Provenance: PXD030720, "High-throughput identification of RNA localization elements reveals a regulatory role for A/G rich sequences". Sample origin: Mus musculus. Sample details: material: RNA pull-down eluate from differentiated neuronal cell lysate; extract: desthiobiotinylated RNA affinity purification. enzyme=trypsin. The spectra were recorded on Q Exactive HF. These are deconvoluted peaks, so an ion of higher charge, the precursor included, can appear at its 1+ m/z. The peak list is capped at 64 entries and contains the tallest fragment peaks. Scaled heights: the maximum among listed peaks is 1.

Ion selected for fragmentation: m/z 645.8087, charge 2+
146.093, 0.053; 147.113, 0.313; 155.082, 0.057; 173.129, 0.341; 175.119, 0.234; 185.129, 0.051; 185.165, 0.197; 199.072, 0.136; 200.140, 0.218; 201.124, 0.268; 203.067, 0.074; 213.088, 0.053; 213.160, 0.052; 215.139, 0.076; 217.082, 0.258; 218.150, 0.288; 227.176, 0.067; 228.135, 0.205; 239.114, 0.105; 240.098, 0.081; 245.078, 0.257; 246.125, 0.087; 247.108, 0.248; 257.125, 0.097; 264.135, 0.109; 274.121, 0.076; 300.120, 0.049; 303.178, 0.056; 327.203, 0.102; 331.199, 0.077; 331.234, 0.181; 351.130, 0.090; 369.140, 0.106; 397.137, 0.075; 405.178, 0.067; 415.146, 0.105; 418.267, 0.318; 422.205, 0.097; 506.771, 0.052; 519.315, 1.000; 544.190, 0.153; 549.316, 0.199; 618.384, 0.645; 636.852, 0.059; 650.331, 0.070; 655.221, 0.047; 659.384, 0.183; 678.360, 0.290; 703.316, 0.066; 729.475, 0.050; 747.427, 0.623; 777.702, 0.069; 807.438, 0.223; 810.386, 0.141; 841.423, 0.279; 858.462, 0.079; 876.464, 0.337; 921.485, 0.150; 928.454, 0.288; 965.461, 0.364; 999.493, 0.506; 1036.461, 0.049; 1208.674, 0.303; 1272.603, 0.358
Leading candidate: (pyro)-QSTDEEVTSLAK (0.99)
Modified residues: cyclisation to pyroglutamate on the N-terminus
Chemical formula: C53H87N13O24
Monoisotopic mass: 1289.5987 Da
Mass error: +3.2 ppm
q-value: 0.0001
From protein: Transcription elongation factor A protein 1 (Tcea1, P10711)
Protein positions: 56-67
Taxon: Mus musculus
Neutral mass: 1289.603 Da
Marked peaks:
147.113 y1
199.072 b2
200.140 y2-18
201.124 y2-17
218.150 y2
300.120 b3
331.234 y3
397.137 b4-18
415.146 b4
418.267 y4
519.315 y5
544.190 b5
618.384 y6
655.221 b6-18
747.427 y7
858.462 y8-18
876.464 y8